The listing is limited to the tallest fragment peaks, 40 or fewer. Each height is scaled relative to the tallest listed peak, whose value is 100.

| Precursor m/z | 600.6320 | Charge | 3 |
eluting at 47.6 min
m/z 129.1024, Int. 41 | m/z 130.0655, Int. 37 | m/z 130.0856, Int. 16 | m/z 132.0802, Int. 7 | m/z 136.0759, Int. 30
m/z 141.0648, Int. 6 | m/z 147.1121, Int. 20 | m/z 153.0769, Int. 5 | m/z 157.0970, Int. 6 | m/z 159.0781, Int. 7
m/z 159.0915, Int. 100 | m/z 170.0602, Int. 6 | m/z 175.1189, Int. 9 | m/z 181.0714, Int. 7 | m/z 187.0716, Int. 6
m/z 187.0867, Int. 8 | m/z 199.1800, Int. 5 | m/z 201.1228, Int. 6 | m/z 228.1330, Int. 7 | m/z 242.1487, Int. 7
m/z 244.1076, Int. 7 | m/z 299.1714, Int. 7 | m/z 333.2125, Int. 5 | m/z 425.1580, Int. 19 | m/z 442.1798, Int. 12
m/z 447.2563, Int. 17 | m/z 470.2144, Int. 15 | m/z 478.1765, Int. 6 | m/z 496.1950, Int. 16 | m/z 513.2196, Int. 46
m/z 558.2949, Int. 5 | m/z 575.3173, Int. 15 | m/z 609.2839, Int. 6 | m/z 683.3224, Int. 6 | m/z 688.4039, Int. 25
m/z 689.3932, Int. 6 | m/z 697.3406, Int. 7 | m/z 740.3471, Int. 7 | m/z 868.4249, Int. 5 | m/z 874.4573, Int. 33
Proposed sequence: [Carbamyl]-HFNALGGWGELQNSVK
ID confidence: 99%
Next best: -
Elemental formula: C80H118N24O24; Calculated mass: 1798.8751 Da; Share of listed intensity explained: 72%; Cleavages seen: 11 of 15; Neutral mass: 1798.874 Da
Peak assignments: 159.0915 [imm W], 513.2196 [b4], 129.1024 [y1-H2O], 874.4573 [y8], 688.4039 [y6], 147.1121 [y1], 425.1580 [b3-NH3], 447.2563 [y4], 496.1950 [b4-NH3], 130.0856 [y1-NH3], 575.3173 [y5], 442.1798 [b3], 228.1330 [internal LGG], 299.1714 [internal NAL], 242.1487 [internal LQ], 740.3471 [b7], 181.0714 [b1], 244.1076 [internal GW], 609.2839 [b5-NH3], 683.3224 [b6], 187.0716 [internal GE], 558.2949 [y5-NH3], 153.0769 [a1], 333.2125 [y3]

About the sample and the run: The sample derives from Homo sapiens. Experimental condition: material: lung tissue; clinical group: lung squamous cell carcinoma tumor; method: label-free LC-MS/MS, Q Exactive, basic reversed-phase fractionation; fraction: bRPLC fraction 07. Proteins were digested with trypsin. Fragment ions were generated by HCD.